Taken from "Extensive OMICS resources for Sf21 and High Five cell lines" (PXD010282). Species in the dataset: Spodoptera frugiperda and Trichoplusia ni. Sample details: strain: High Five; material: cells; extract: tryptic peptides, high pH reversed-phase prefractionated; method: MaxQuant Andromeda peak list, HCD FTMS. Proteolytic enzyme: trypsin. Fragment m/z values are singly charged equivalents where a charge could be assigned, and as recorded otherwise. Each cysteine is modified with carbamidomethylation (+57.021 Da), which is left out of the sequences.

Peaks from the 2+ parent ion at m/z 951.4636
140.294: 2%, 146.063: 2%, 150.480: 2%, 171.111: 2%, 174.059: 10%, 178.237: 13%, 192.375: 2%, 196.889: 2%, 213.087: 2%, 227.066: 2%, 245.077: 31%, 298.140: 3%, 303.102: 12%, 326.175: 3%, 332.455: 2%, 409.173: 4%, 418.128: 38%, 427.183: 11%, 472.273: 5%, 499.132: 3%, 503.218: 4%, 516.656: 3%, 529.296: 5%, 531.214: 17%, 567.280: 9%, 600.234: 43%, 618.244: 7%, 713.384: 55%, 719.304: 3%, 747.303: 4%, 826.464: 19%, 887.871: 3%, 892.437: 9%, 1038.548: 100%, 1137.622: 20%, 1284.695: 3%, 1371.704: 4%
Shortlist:
1. [Acetyl]-MEDLSFVPDLPSGPLDK (confidence 0.99)
Modifications: acetylation on the N-terminus
Molecular formula: C85H132N18O29S
Precursor mass error: -0.1 ppm
Cleavages seen: 11 of 16
Ion assignments: 1038.548 is y10, 713.384 is y7, 600.234 is b5-H2O, 418.128 is b3, 245.077 is internal ED, 1137.622 is y11, 826.464 is y8, 531.214 is b4, 303.102 is b2, 174.059 is b1, 567.280 is internal PDLPSG, 618.244 is b5, 472.273 is y4, 529.296 is y5, 503.218 is a4, 747.303 is b6-H2O, 1371.704 is y13, 1284.695 is y12, 227.066 is internal ED-H2O, 213.087 is internal PD, 146.063 is a1